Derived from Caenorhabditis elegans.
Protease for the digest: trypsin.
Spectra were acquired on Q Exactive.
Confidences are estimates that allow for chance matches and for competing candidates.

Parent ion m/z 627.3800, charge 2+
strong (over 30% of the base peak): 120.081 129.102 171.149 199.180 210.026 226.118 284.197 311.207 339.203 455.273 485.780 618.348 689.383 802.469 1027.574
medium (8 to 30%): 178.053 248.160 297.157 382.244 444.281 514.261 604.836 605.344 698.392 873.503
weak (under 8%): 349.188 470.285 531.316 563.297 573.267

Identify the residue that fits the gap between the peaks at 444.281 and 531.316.
The spacing of 87.035 matches serine (S), whose residue mass is 87.032.

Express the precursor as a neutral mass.
1252.745 Da = 2 × (m/z − 1.00728).

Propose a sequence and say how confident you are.
LLGPALASSPVTK, firm, 99%

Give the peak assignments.
y1-H2O = 129.102 | a2 = 199.180 | int. GPA = 226.118 | y2 = 248.160 | b3 = 284.197 | int. LGPA = 339.203 | y4 = 444.281 | y10²⁺ = 485.780 | y5 = 531.316 | y6 = 618.348 | y7 = 689.383 | y8 = 802.469 | y9 = 873.503 | y11 = 1027.574

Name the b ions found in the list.
b3.

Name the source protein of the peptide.
Putative glucosylceramidase 4 (gba-4, Q9UB00), residues 284 to 296.

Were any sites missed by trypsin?
It has none.

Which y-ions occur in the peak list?
y2, y4, y5, y6, y7, y8, y9, y10 and y11.